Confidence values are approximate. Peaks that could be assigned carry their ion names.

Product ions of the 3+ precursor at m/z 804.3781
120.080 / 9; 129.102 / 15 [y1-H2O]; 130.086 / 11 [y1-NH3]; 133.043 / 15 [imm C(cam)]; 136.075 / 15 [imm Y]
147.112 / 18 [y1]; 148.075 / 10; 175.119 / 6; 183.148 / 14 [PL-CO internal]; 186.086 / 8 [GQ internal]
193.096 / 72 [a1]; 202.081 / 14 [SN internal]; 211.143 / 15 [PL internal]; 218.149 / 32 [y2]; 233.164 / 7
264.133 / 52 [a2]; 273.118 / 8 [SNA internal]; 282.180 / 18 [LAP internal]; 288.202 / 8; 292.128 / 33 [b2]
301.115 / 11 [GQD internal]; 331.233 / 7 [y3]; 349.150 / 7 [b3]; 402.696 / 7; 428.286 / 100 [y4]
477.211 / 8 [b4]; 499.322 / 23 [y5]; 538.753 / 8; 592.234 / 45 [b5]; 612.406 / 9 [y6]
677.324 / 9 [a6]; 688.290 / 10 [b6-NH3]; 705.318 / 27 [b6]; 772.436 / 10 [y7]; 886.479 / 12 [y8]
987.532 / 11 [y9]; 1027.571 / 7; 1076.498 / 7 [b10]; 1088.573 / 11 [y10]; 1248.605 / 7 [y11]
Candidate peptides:
1. [Carbamidomethyl]-YAGQDIVSNASC[Carbamidomethyl]TTNC[Carbamidomethyl]LAPLAK, probability 0.70
2. anything else, probability 0.30
Measured neutral mass: 2410.112 Da

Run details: Proteins were proteolysed with trypsin. Instrument: Q Exactive HF; fragmentation: HCD.